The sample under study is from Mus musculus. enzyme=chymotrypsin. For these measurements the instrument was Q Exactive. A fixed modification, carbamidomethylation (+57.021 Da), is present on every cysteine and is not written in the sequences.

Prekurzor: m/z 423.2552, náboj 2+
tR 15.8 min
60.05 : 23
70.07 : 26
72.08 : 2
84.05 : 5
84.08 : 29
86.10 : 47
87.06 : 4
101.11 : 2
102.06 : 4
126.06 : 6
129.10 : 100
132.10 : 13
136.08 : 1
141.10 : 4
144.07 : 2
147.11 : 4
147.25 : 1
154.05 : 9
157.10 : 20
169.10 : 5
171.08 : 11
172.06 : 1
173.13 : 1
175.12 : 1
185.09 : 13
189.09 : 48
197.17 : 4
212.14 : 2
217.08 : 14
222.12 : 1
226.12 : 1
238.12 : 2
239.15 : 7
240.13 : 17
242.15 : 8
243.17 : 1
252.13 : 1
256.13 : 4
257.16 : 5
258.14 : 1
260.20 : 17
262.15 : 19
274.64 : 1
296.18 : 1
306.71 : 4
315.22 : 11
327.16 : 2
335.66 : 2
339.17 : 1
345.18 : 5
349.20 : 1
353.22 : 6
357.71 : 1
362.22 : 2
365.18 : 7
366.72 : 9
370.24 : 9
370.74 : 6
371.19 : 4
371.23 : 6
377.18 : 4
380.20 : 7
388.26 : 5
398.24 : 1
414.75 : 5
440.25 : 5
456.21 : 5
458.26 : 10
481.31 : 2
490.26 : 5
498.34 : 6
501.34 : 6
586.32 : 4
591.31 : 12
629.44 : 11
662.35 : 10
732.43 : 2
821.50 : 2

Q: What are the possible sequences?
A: SEKIQKL
Conf.: 90%

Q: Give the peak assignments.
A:
- a1, 60.05
- immonium E-H2O, 84.05
- immonium K-NH3, 84.08
- immonium L/I, 86.10
- immonium K, 101.11
- immonium E, 102.06
- y1, 132.10
- a2, 189.09
- b2, 217.08
- y2-NH3, 243.17
- y2, 260.20
- y5-NH3(2+), 306.71
- y5(2+), 315.22
- b3-H2O, 327.16
- b3, 345.18
- b6-NH3(2+), 349.20
- b6(2+), 357.71
- y3-H2O, 370.24
- y6-H2O(2+), 370.74
- y3-NH3, 371.23
- y3, 388.26
- p-NH3(2+), 414.75
- b4-H2O, 440.25
- b4, 458.26
- KIQK internal, 498.34
- y4, 501.34
- b5, 586.32
- y5, 629.44

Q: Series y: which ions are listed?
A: y1, y2, y3, y4 and y5.

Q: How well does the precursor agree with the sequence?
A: A theoretical m/z of 423.2582 puts the error at -7.1 ppm.